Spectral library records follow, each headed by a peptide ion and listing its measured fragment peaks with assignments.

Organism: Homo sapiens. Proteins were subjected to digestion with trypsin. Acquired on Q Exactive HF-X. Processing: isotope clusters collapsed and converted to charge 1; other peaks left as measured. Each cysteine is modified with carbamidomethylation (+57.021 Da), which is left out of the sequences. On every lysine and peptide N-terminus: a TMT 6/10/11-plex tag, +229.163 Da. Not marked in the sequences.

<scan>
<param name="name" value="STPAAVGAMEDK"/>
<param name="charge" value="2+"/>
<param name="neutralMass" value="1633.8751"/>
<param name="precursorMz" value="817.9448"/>
<mzs>110.07 169.10 173.15 175.12 175.16 176.16 186.15 188.16 213.09 230.17 240.13 289.21 290.15 290.66 310.14 311.21 317.20 361.21 374.22 376.28 390.26 400.24 418.25 439.18 454.26 474.30 491.30 534.25 558.35 586.34 587.38 598.32 620.35 629.38 657.38 667.34 684.36 712.36 724.44 728.45 751.39 756.45 797.45 813.47 822.43 825.44 879.45 884.51 978.52 1049.55 1120.59 1144.59 1214.79 1217.64 1259.62 1289.56 1318.69 1405.72 1477.76 1480.77 1498.76 1590.86 1616.87 1634.89</mzs>
<intensities>17 5 10 14 4 6 5 7 4 100 8 11 10 3 5 3 40 9 9 63 23 8 38 3 4 14 14 3 6 16 16 5 9 9 29 4 6 22 4 3 11 13 5 6 6 4 31 7 12 10 4 4 4 25 8 7 4 4 20 11 9 7 4 74</intensities>
<ion>"" "internal PA" "" "" "" "" "" "" "" "whole tag" "internal PAA" "a1" "" "" "" "" "b1" "" "" "y1" "a2" "b2-H2O" "b2" "" "" "" "y2" "" "a4" "b4" "" "" "y3" "a5" "b5" "" "" "" "" "a6" "y4" "b6" "" "b7" "y5" "" "y6" "b8" "y7" "y8" "y9" "b10" "" "y10" "b11" "" "y11" "" "" "" "" "" "" "parent"</ion>
</scan>
Conf.: 99%

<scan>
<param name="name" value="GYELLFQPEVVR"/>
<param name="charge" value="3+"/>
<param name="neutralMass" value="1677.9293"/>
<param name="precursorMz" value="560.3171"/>
<mzs>101.07 102.06 103.05 110.07 120.08 136.08 158.09 159.09 165.10 175.12 183.11 199.11 199.14 209.09 214.44 227.10 229.12 230.17 233.17 248.18 257.16 274.19 276.14 282.12 287.19 300.18 303.18 315.26 326.17 338.14 343.26 356.23 373.26 376.28 409.21 422.26 425.24 442.32 450.26 456.34 502.30 536.31 551.30 555.41 579.30 582.33 586.34 599.35 657.38 664.39 668.49 684.45 692.38 709.40 710.38 727.41 777.47 782.54 805.47 806.47 874.48 875.48 1102.72 1232.77</mzs>
<intensities>9 7 3 8 100 13 4 4 11 27 3 6 3 2 3 22 2 25 3 9 7 6 9 3 7 4 5 2 18 5 9 3 14 10 2 7 3 7 14 5 12 3 17 11 96 6 5 75 4 16 3 6 80 8 11 9 8 2 15 19 5 9 3 5</intensities>
<ion>"immonium Q" "immonium E" "" "" "immonium F" "immonium Y" "y1-NH3" "" "" "y1" "" "internal PE-CO" "internal VV" "internal PE-H2O" "" "internal PE" "internal EV" "whole tag" "" "" "y2-NH3" "y2" "internal FQ" "" "b1" "y5++" "" "" "internal PEV" "" "" "y3-NH3" "y3" "" "" "a2" "internal PEVV" "" "b2" "" "y4" "" "a3" "" "b3" "y5-NH3" "" "y5" "" "a4" "" "" "b4" "y6-H2O" "y6-NH3" "y6" "a5" "" "b5" "" "y7" "" "" ""</ion>
</scan>
Conf.: 99%

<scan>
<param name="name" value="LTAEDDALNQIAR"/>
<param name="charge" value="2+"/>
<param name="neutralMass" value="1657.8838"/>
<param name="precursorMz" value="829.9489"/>
<mzs>101.07 102.06 110.07 112.09 115.09 116.07 120.08 132.08 136.08 158.09 167.08 173.09 173.15 175.12 175.16 176.16 186.15 188.16 226.08 228.14 229.13 229.17 230.17 243.11 246.16 248.18 253.08 315.26 339.17 343.26 356.19 359.24 376.28 400.28 416.31 444.30 487.30 515.34 584.32 601.34 644.38 759.41 785.47 786.47 821.45 874.44 900.49 901.50 945.48 946.48 1015.52 1058.56 1145.56 1173.60 1216.60 1300.66 1317.65 1430.74 1485.75 1502.77 1504.78 1615.88 1642.88 1659.90</mzs>
<intensities>7 4 15 4 3 3 5 3 8 7 3 7 7 38 3 4 6 6 3 3 5 3 100 9 6 5 4 28 3 30 5 4 7 4 3 14 5 8 4 5 8 11 17 22 3 24 8 12 8 15 7 10 5 7 9 4 18 6 9 24 24 3 3 88</intensities>
<ion>"immonium Q" "immonium E" "" "immonium R-NH3" "" "" "" "" "" "y1-NH3" "" "" "" "y1" "" "" "" "" "" "" "y2-NH3" "" "whole tag" "" "y2" "" "" "a1" "" "b1" "internal LNQ" "y3" "" "" "a2" "b2" "y4" "b3" "y5-NH3" "y5" "b4" "b5" "y7" "" "" "b6" "y8" "" "b7" "" "y9" "b8" "" "" "" "b10" "" "" "" "" "" "" "" ""</ion>
</scan>
Conf.: 99%

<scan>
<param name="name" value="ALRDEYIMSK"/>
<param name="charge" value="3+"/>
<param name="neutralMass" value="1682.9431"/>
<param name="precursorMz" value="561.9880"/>
<mzs>102.06 110.07 112.09 120.08 136.08 142.09 155.13 156.12 158.09 173.15 175.12 176.16 183.15 186.12 186.15 188.16 214.30 214.31 230.17 248.18 273.21 275.13 301.21 313.24 325.19 376.28 386.26 407.74 463.31 489.27 499.34 527.34 581.34 594.35 598.37 613.44 624.39 668.39 685.42 707.43 737.48 786.47 797.44 815.47 851.52 856.51 870.50 895.54 950.54 961.50 966.58 967.58 978.53 1062.62 1063.62 1090.61 1123.70 1222.65 1327.70 1370.70 1375.71 1455.79 1527.83 1684.95</mzs>
<intensities>5 8 3 6 21 3 3 4 4 4 27 4 5 3 4 5 3 3 73 3 4 3 7 3 8 18 3 8 21 4 4 35 5 23 11 5 3 11 11 6 3 11 15 10 6 8 3 3 7 4 5 48 7 4 10 7 100 4 6 7 6 4 42 56</intensities>
<ion>"immonium E" "" "immonium R-NH3" "" "immonium Y" "" "" "" "" "" "" "" "" "" "" "" "" "" "whole tag" "" "a1" "" "b1" "" "" "y1" "" "b5++" "y2" "b6++" "" "" "" "y3" "" "" "" "b4-NH3" "b4" "y4" "" "" "b5-NH3" "" "" "" "y5" "" "" "" "" "" "" "a7" "" "b7" "" "" "" "" "" "" "" ""</ion>
</scan>
Conf.: 99%